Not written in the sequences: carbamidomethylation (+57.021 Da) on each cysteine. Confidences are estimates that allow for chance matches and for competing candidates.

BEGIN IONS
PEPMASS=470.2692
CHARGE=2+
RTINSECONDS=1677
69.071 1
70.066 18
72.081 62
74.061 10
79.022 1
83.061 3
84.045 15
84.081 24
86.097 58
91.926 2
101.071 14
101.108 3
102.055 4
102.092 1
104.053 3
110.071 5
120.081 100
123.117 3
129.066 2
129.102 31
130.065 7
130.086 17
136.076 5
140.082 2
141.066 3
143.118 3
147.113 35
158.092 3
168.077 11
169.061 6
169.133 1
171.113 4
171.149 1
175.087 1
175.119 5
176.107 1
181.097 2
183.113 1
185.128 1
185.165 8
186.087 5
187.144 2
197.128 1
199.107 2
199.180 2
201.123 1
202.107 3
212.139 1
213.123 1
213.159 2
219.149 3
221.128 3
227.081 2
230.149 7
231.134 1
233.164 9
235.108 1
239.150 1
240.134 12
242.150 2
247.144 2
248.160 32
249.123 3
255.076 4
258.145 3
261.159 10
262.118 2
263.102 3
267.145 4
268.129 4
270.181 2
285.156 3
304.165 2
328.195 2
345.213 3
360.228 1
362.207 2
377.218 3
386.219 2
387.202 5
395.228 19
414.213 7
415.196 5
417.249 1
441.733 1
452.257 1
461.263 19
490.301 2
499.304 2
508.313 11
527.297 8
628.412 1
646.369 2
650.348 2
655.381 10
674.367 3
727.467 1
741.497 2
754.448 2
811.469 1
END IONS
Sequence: QGVFLFTK - high
Mods: none | Elemental formula: C46H70N10O11 | Monoisotopic mass: 938.5226 Da | Share of listed intensity explained: 78% | Cleavages seen: 7 of 7 | Residues the ladder does not order: none
Ions assigned:
72.081: immonium V
74.061: immonium T
84.045: immonium Q-NH3
84.081: immonium K-NH3
86.097: immonium L/I
101.071: a1
101.108: immonium K
120.081: immonium F
129.102: y1-H2O
130.086: y1-NH3
147.113: y1
158.092: a2
168.077: b2-H2O
169.061: b2-NH3
186.087: b2
219.149: internal VF-CO
221.128: internal FT-CO
230.149: y2-H2O
231.134: y2-NH3
233.164: internal FL-CO
247.144: internal VF
248.160: y2
249.123: internal FT
261.159: internal FL
267.145: b3-H2O
268.129: b3-NH3
285.156: b3
304.165: internal GVF
328.195: y5^2
360.228: internal VFL
362.207: internal LFT
377.218: y3-H2O
395.228: y3
414.213: b4-H2O
415.196: b4-NH3
417.249: internal GVFL
461.263: precursor-H2O^2
490.301: y4-H2O
508.313: y4
527.297: b5-H2O
655.381: y5
674.367: b6-H2O
754.448: y6
811.469: y7

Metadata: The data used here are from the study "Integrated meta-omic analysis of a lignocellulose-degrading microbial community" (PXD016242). The proteins were cleaved with trypsin. Fragment spectra were generated by HCD and measured on Q Exactive.